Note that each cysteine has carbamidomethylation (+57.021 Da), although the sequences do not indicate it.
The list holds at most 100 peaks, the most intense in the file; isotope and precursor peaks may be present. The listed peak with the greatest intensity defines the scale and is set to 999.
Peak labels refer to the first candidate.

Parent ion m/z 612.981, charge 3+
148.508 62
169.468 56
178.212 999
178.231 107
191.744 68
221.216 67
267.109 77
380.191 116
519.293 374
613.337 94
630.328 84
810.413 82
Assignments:
519.293,y_5
810.413,y_7 +YQ
267.109,b_2 +EH
380.191,b_3 +L
630.328,y_6-NH3
Sequence: EHLLK[+114.0429]YEYQPFAGK
Confidence: 0.90
PTMs: a diglycine remnant of ubiquitin on K5 | Matched intensity: 34% | Bond coverage: 4 of 13 | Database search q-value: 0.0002 | Source protein: WD repeat-containing protein 1 (WDR1, O75083) | Protein positions: 91-104 | Precursor neutral mass: 1835.921 Da

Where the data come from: This sample is of Homo sapiens origin. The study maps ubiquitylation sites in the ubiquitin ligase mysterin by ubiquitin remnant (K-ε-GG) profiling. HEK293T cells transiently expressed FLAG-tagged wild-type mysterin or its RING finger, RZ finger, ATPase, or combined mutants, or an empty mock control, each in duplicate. Sample conditions: strain: HEK293T; material: cells; genotype: mysterin RING finger mutant (H4014N) overexpression; extract: K-ε-GG ubiquitin remnant peptide enrichment. The proteins were cleaved with trypsin. The fragmentation method was HCD, and the measurements were made on Orbitrap Fusion Lumos.